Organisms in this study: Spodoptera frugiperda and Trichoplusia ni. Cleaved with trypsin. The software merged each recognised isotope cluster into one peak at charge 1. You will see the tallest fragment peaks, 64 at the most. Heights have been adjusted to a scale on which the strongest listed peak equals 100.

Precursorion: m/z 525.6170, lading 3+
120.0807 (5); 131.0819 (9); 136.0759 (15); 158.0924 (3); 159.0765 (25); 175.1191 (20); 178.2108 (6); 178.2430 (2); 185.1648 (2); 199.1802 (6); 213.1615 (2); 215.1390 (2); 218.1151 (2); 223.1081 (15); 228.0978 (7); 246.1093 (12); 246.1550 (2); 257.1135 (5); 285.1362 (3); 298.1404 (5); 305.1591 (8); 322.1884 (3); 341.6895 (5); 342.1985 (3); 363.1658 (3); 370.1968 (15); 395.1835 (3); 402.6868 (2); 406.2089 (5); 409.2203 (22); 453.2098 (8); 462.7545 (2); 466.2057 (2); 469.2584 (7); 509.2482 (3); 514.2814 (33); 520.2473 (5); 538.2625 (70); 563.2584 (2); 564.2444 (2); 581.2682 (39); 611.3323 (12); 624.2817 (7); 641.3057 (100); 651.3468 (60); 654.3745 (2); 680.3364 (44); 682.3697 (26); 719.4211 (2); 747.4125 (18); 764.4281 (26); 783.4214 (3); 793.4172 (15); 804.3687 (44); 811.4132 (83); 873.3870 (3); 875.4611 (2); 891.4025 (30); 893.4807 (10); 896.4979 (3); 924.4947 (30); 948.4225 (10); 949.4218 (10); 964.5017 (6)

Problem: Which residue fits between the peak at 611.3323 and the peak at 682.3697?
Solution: gap=71.0374; residue=alanine (A); residue mass=71.0371

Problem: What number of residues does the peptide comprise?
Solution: Residue count: 13.

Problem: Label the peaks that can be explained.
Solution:
175.12: y1
246.16: y2
409.22: y3
538.26: y4
651.35: y5
764.43: y6
893.48: y7
964.50: y8
514.28: b4
611.33: b5
682.37: b6
341.69: b6 2+
811.41: b7
406.21: b7 2+
924.49: b8
462.75: b8 2+
158.09: y1-NH3
520.25: y4-H2O
747.41: y6-NH3
875.46: y7-H2O
654.37: a6
783.42: a7
896.50: a8
298.14: internal PAE
136.08: imm. Y

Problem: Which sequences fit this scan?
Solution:
1. M[+15.9949]RPLPAELIEYAR - very high, 99%

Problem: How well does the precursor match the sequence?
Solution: From the calculated m/z, 525.6168, an error of +0.3 ppm follows.